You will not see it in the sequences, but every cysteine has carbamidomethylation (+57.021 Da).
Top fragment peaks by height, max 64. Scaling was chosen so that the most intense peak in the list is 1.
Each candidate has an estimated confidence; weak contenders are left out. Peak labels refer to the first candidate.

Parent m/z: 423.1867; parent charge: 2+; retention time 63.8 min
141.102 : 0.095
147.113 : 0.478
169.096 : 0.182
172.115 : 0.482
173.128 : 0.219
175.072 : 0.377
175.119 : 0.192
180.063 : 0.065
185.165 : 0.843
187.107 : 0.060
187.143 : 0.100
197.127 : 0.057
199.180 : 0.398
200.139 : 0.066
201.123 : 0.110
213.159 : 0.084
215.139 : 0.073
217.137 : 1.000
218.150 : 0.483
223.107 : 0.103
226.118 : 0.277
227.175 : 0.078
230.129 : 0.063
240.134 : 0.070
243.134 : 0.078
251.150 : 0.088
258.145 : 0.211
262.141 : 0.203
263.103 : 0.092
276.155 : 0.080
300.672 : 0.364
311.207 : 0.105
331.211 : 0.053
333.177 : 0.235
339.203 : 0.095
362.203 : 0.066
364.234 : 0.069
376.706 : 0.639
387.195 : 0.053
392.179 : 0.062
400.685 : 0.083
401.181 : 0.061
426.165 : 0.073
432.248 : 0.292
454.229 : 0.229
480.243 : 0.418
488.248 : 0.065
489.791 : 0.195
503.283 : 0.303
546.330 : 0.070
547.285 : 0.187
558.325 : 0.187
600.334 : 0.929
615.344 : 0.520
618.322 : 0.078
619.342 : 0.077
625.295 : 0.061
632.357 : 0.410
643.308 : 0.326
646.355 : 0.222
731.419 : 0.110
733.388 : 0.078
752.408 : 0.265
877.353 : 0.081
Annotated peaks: 147.11 = y1+ | 175.07 = a2+ | 200.14 = y2-H2O+ | 201.12 = y2-NH3+ | 218.15 = y2+ | 333.18 = y3+ | 480.24 = y4+ | 625.30 = y5-H2O+ | 643.31 = y5+
Ranked matches:
  DSYFDAK	99%
Chemical formula: C38H52N8O14; Calculated mass: 844.3603 Da; Precursor mass error: -1.7 ppm; Matched intensity: 19%; Bonds covered: 5 of 6; Species: Bdellovibrio bacteriovorus

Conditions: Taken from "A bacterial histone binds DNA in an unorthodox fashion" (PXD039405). Sample conditions: organism: Bdellovibrio bacteriovorus; material: cells; extract: whole cell extract; method: Q Exactive, HCD, 120 min gradient. Proteolytic enzyme: trypsin. Fragmentation used: HCD.